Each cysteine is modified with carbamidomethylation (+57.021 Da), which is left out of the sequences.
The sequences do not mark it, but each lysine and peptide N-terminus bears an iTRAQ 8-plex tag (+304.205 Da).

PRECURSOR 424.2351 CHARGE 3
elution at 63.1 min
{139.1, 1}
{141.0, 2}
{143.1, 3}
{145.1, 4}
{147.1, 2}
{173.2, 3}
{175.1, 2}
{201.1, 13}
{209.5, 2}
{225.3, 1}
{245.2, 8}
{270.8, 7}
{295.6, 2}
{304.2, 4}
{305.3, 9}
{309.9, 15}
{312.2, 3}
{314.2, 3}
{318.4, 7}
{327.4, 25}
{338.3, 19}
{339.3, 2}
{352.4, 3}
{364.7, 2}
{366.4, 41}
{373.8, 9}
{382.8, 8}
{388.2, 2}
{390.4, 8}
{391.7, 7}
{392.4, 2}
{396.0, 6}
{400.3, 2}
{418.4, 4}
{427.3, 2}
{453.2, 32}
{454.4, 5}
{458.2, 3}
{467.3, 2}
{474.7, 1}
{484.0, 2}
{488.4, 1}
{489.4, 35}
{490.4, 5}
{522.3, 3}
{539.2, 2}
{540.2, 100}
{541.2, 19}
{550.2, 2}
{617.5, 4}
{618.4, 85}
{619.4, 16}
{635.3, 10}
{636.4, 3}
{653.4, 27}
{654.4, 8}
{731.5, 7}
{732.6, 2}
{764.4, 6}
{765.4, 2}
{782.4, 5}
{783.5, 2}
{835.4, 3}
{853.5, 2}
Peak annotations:
175.1,y1+
245.2,b2++
270.8,y4++
309.9,b3++
327.4,y5++
338.3,y2+
366.4,b4++
382.8,y6-H2O++
390.4,a1+
391.7,y6++
418.4,b1+
453.2,y3+
454.4,y3+ isotope
467.3,b6++
489.4,b2+
490.4,b2+ isotope
522.3,y4-H2O+
540.2,y4+
541.2,y4+ isotope
618.4,b3+
619.4,b3+ isotope
635.3,y5-H2O+
636.4,y5-H2O+ isotope
653.4,y5+
654.4,y5+ isotope
731.5,b4+
732.6,b4+ isotope
764.4,y6-H2O+
765.4,y6-H2O+ isotope
782.4,y6+
783.5,y6+ isotope
835.4,y7-H2O+
853.5,y7+
Assignment: LAELSDYR (confidence 0.99)
Modifications: only the fixed ones | Molecular formula: C49[13C]7H91N14[15N]O18 | Share of listed intensity explained: 83% | Bonds covered: 7 of 7 | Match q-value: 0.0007 | Source protein: RNA-binding protein 14 (Rbm14, M0R9Q1) | Observed mass: 1269.683 Da | Order not fixed by the main ion series: none

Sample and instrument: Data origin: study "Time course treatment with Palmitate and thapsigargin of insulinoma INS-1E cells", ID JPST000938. Source species: Rattus rattus. The sample: material: INS-1E insulinoma cells; strain: INS-1E. Peptides were produced with trypsin as the protease. The fragmentation method was CID, and the measurements were made on LTQ Orbitrap Velos. Expect fragment mass errors of up to 0.5 m/z.